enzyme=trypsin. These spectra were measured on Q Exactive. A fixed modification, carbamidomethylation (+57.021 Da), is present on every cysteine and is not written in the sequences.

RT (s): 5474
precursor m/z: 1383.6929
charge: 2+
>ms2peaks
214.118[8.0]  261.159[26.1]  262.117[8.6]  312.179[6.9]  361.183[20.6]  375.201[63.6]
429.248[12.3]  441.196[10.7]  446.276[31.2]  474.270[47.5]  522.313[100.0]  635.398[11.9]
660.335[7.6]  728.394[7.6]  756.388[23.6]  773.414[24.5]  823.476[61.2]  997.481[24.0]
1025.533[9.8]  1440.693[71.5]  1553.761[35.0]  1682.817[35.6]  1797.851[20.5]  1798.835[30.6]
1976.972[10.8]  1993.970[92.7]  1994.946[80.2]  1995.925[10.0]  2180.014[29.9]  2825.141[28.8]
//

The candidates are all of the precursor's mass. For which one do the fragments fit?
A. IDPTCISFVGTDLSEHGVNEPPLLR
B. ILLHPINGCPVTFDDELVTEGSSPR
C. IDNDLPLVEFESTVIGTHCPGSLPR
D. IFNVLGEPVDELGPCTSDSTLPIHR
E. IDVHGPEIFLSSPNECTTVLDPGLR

IFNVLGEPVDELGPCTSDSTLPIHR, candidate D.

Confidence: confident
Identified fragments:
ion	m/z
y4	522.313
y18	1993.970
y13	1440.693
b3	375.201
y7	823.476
b4	474.270
y15	1682.817
y14	1553.761
a4	446.276
y20	2180.014
b2	261.159
b7	773.414
y18 2+	997.481
b7-NH3	756.388
y16	1797.851
y5	635.398
int. EPVD	441.196
y9	1025.533
int. FN	262.117
int. NV	214.118
y2	312.179